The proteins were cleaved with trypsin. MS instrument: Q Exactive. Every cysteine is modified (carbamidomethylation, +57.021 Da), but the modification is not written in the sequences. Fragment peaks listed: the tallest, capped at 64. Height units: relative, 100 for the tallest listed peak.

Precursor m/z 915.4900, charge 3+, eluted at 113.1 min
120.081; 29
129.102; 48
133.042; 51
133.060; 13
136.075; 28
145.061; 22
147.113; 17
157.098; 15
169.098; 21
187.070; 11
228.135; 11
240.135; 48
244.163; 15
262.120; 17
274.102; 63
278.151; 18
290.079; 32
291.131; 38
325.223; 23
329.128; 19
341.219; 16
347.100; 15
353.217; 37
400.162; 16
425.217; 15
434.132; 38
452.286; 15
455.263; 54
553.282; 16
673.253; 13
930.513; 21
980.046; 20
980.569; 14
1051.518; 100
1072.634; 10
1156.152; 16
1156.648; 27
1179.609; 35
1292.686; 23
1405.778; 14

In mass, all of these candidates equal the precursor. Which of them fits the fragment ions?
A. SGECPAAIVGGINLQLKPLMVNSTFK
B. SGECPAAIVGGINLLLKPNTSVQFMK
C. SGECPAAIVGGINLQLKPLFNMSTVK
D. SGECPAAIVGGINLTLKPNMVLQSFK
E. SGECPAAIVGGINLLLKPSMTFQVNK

Select B (SGECPAAIVGGINLLLKPNTSVQFMK).

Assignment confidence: good, 90%
Peak annotations: 120.081 immonium F, 129.102 y1-H2O+, 133.042 immonium C(cam), 145.061 b2+, 147.113 y1+, 157.098 internal-VG, 169.098 internal-PA, 187.070 internal-GE, 240.135 internal-PAA, 274.102 b3+, 278.151 y2+, 290.079 internal-EC, 329.128 internal-CPA, 347.100 internal-GEC, 353.217 internal-PAAI, 400.162 internal-CPAA, 425.217 y3+, 434.132 b4+, 452.286 internal-PAAIV, 553.282 y4+, 673.253 b7+, 930.513 y17++, 980.046 y18++, 1051.518 y9+, 1156.152 y22++, 1156.648 y22++ M+1, 1179.609 y10+, 1292.686 y11+, 1405.778 y12+